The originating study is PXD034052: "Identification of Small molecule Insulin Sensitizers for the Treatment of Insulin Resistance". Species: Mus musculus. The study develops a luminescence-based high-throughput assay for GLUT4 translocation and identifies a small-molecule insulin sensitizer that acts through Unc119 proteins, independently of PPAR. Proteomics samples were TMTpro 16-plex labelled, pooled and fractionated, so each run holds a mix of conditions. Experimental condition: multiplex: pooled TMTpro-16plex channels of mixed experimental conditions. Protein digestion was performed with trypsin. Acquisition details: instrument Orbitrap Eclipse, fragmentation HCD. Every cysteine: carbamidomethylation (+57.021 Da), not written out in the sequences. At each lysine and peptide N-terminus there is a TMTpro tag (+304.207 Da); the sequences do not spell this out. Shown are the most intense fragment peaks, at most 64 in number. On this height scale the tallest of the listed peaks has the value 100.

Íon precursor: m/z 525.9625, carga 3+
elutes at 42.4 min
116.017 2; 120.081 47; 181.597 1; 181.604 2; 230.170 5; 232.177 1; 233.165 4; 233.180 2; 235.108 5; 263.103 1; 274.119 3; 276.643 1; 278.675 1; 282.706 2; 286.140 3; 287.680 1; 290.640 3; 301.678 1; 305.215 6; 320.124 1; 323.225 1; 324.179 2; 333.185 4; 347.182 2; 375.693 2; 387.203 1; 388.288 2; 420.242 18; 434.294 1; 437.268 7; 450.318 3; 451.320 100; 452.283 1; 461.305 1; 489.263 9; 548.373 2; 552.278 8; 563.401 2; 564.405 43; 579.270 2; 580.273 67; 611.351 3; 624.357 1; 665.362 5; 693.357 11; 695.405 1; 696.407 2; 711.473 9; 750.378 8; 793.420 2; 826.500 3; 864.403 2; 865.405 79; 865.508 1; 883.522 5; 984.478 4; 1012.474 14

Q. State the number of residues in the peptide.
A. Its length is 8 residues.

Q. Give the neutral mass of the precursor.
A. The neutral mass is 1574.866 Da, from (m/z − 1.00728) × 3.

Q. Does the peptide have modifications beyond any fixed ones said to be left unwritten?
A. The answer is yes: deamidation on N1.

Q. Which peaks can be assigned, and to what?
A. 120.081: imm(F); 235.108: internal-DF-CO; 263.103: internal-DF; 282.706: y2++; 286.140: internal-IGD; 305.215: tag ion; 320.124: internal-GDF; 420.242: b1+; 434.294: y1-NH3+; 451.320: y1+; 552.278: a2+; 564.405: y2+; 580.273: b2+; 665.362: a3+; 693.357: b3+; 711.473: y3+; 750.378: b4+; 826.500: y4+; 865.405: b5+; 865.508: y5-H2O+; 883.522: y5+; 984.478: a6+; 1012.474: b6+

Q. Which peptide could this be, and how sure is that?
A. N(deam)CIGDFLK
Reliability: firm, 99%

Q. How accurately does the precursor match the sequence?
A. m/z calculated: 525.9614. Resulting error: +2.1 ppm.

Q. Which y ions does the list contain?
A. y1, y2, y3, y4 and y5.